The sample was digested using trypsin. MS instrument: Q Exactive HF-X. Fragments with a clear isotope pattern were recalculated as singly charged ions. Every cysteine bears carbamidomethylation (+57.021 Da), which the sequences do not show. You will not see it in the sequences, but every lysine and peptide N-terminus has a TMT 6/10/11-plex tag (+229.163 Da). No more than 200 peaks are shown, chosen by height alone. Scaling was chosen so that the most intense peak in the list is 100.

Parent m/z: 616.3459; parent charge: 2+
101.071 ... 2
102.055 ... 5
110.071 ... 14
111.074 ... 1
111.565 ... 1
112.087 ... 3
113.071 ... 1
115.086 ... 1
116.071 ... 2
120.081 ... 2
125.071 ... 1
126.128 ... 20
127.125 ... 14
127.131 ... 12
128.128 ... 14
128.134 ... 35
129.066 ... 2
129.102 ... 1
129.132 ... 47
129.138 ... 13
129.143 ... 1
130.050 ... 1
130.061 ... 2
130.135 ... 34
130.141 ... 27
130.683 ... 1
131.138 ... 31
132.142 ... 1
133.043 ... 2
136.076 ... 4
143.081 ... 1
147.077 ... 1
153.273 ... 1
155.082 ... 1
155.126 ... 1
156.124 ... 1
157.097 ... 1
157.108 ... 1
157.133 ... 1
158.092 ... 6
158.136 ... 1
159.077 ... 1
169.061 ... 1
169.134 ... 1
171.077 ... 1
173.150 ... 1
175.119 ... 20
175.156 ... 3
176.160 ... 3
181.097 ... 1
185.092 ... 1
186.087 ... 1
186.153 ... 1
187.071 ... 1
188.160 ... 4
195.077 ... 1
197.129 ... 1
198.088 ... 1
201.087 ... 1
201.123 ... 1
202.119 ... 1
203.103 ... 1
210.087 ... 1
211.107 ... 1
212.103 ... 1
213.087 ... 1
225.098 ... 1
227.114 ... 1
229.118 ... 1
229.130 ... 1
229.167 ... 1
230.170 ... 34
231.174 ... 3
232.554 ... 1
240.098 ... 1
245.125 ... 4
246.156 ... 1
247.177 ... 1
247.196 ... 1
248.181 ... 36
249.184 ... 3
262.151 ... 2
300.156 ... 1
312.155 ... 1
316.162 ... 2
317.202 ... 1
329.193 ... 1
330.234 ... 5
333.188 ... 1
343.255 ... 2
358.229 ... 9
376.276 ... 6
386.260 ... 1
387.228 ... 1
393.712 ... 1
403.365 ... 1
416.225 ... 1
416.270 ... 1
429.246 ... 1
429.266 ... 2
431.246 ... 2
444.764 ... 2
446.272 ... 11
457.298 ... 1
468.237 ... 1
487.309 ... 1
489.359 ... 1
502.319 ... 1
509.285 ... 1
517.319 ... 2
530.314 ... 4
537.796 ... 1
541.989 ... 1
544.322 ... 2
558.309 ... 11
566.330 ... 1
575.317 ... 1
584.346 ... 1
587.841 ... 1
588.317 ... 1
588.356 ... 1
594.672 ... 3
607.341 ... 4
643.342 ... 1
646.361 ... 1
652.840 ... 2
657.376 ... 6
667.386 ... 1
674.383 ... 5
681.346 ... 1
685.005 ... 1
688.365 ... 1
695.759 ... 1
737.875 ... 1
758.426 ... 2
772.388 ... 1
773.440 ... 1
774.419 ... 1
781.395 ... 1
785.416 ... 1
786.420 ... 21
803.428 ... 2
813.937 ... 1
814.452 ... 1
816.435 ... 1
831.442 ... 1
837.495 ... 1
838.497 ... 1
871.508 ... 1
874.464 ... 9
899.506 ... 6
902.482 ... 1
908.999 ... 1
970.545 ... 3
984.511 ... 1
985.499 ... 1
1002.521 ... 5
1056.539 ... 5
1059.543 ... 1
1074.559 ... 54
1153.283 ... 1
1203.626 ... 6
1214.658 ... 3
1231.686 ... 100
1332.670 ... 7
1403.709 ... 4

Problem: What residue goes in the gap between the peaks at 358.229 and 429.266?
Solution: The interval measures 71.037 and matches alanine (A), residue mass 71.037.

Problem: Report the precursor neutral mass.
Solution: Multiplying (m/z − 1.00728) by 2 gives a neutral mass of 1230.677 Da.

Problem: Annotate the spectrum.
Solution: 101.071 [imm(Q)]; 102.055 [imm(E)]; 112.087 [imm(R-NH3)]; 126.128 [reporter]; 127.125 [reporter]; 127.131 [reporter]; 128.128 [reporter]; 128.134 [reporter]; 129.132 [reporter]; 129.138 [reporter]; 129.143 [reporter]; 130.135 [reporter]; 130.141 [reporter]; 131.138 [reporter]; 132.142 [reporter iso1]; 157.108 [y(1)-H2O]; 158.092 [y(1)-NH3]; 175.119 [y(1)]; 230.170 [intact tag]; 231.174 [intact tag iso1]; 245.125 [y(2)-NH3]; 262.151 [y(2)]; 300.156 [int AEV]; 316.162 [y(3)-NH3]; 330.234 [a(1)]; 333.188 [y(3)]; 358.229 [b(1)]; 429.246 [y(4)-NH3]; 429.266 [b(2)]; 446.272 [y(4)]; 530.314 [a(3)]; 558.309 [b(3)]; 575.317 [y(5)]; 607.341 [p-H2O++]; 657.376 [b(4)]; 674.383 [y(6)]; 758.426 [a(5)]; 785.416 [y(7)-H2O]; 786.420 [b(5)]; 803.428 [y(7)]; 871.508 [a(6)]; 874.464 [y(8)]; 899.506 [b(6)]; 970.545 [b(7)]; 1231.686 [p]

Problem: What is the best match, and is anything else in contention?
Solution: QAEVELASR - 99%